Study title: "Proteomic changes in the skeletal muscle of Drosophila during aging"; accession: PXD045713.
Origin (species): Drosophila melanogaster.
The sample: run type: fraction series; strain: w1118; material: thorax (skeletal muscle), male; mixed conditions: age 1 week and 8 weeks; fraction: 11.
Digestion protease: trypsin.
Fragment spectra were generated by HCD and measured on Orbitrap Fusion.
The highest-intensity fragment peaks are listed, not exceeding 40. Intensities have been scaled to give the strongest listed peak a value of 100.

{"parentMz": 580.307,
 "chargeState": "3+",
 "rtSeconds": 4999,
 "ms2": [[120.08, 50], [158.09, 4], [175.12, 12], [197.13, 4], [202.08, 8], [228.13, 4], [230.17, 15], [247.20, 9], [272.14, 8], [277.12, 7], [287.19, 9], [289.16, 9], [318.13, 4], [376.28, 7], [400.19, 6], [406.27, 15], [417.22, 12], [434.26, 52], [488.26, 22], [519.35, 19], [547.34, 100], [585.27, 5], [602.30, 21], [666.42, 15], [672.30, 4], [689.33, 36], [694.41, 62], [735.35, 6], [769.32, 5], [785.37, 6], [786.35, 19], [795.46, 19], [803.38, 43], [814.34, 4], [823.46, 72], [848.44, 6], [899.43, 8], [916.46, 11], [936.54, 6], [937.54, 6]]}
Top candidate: (+229.16)-GFLFELNSNAQNR (prob. 0.99)
Modifications: a TMT 6/10/11-plex tag on the N-terminus
Calculated monoisotopic mass: 1737.9001 Da
Share of listed intensity explained: 94%
Backbone bonds with an ion: 12 of 12
From protein: TEP1-F (Tep3, Q9NFV6)
Position in protein: 873-885
Species: Drosophila melanogaster
Precursor neutral mass: 1737.899 Da
Assigned peaks:
175.12	y1
289.16	y2
417.22	y3
488.26	y4
602.30	y5
689.33	y6
803.38	y7
916.46	y8
287.19	b1
434.26	b2
547.34	b3
694.41	b4
823.46	b5
936.54	b6
158.09	y1-NH3
272.14	y2-NH3
400.19	y3-NH3
585.27	y5-NH3
672.30	y6-NH3
785.37	y7-H2O
786.35	y7-NH3
899.43	y8-NH3
406.27	a2
519.35	a3
666.42	a4
795.46	a5
202.08	int. NS
228.13	int. LN
277.12	int. FE
120.08	Imm-F
230.17	intact tag
937.54	b6 13C